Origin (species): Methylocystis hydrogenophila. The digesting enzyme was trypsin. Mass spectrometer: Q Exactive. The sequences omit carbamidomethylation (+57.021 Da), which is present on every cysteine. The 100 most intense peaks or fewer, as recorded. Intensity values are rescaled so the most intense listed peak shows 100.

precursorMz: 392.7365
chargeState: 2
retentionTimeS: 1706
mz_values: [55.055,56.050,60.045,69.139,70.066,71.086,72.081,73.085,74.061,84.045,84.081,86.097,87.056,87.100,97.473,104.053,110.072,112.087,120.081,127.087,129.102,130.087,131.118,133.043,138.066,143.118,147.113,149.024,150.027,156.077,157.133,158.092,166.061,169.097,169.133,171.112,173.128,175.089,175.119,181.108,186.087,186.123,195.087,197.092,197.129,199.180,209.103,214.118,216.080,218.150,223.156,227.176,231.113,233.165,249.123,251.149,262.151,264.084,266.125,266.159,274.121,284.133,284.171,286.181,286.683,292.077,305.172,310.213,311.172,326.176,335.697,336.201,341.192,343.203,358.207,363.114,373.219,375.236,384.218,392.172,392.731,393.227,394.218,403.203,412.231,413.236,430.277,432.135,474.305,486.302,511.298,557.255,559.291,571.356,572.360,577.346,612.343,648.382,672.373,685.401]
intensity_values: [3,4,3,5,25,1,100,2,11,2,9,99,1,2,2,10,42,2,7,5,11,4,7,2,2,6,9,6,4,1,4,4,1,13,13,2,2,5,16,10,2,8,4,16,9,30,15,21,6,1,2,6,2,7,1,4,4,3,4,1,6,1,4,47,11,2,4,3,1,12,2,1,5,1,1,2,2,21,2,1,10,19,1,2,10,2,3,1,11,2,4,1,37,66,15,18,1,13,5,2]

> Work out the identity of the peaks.
60.045 S immonium; 70.066 P immonium; 72.081 V immonium; 73.085 V immonium 13C; 86.097 L/I immonium; 87.056 N immonium; 87.100 L/I immonium 13C; 112.087 R-NH3 immonium; 158.092 y1-NH3; 169.133 int. PV-CO; 175.119 y1; 186.123 a2; 197.092 b2-NH3; 197.129 int. PV; 214.118 b2; 262.151 y2; 286.181 y5^2; 286.683 y5^2 13C; 310.213 int. PVL; 311.172 b3; 343.203 y6^2; 358.207 y3-NH3; 375.236 y3; 474.305 y4; 571.356 y5; 572.360 y5 13C; 685.401 y6

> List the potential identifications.
VNPVLSR
Conf.: almost certain, 99%
Close rivals: none
Another precursor seems to contribute: LCMASTVAGHK [z=3] - 147.113 y1; 274.121 b2; 284.171 y2; 341.192 y3; 412.231 y4; 511.298 y5; 612.343 y6